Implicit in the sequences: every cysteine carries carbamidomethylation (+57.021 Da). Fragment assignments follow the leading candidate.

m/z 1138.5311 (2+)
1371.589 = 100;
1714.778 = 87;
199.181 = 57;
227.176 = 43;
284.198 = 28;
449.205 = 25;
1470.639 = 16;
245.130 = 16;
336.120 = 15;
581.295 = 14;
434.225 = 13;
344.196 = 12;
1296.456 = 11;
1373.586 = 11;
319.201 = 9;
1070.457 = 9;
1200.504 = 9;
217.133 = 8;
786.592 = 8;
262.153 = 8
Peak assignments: y3 +ATK at 319.201, y4 +N(+0.98) at 434.225, y5 +F at 581.295, y9 at 1070.457, y12 +TAE at 1371.589, y15 +PFV at 1714.778, b2 +II at 227.176, b3 +G at 284.198, a2 at 199.181, int. PF-CO at 217.133, int. PF at 245.130, int. GYD at 336.120, int. PFV at 344.196, int. IGYD at 449.205
Leading candidate: IIGYDPFVTAEQCNSFN(+0.98)ATK
Confidence in the match: 90%
Lower-ranked matches: none
PTMs: deamidation on N17
Molecular formula: C101H150N24O34S
Monoisotopic mass: 2275.0467 Da
Matched intensity: 87%
Cleavages seen: 8 of 19
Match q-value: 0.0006
Species: Trichoplusia ni
Order not shown by the fragments: Y4-D5, P6-V8, T9-E11, Q12-S15, A18-K20

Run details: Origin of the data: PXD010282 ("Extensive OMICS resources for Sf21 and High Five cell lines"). The study covers Spodoptera frugiperda and Trichoplusia ni. Sample details: strain: High Five; material: cells; extract: tryptic peptides, high pH reversed-phase prefractionated; method: MaxQuant Andromeda peak list, HCD FTMS. Digestion protease: trypsin. Note that fragments of known charge are reported as if singly charged.